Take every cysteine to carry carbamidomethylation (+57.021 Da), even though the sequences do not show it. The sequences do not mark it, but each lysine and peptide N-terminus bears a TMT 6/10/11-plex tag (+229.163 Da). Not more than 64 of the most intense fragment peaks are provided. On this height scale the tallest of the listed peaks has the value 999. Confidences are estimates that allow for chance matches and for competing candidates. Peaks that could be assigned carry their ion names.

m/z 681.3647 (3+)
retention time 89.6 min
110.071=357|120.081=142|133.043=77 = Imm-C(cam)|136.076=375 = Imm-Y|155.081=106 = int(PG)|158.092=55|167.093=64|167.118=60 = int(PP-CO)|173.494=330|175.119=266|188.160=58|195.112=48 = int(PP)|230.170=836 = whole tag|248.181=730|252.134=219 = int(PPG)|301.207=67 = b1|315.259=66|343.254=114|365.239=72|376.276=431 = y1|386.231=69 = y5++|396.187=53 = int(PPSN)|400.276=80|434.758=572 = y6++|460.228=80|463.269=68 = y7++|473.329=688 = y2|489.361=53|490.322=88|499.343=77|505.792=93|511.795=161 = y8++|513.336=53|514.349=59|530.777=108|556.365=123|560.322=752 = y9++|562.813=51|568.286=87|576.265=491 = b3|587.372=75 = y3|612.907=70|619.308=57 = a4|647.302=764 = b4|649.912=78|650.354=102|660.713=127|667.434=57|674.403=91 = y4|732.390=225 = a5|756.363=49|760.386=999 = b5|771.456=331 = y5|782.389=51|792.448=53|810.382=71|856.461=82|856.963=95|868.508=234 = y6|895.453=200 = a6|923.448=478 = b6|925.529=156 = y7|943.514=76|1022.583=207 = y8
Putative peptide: ACDALYPPGPPSNPK, 99%
Calculated mass: 2041.0708 Da
Explained intensity: 68%
Backbone bonds with an ion: 13 of 14
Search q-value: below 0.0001
Measured neutral mass: 2041.072 Da

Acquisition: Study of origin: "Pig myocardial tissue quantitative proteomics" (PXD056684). This one is from Sus scrofa domesticus. Myocardial proteins were digested with trypsin on 30K filters and labelled with TMT10plex. Peptides were separated on a 50 cm C18 nano-column with a 300 min gradient and analysed on an Orbitrap Fusion by DDA with HCD fragmentation. The sample: strain: Large White; material: myocardial tissue. The enzyme used for digestion was trypsin. The instrument was Orbitrap Fusion, and the fragmentation method was HCD.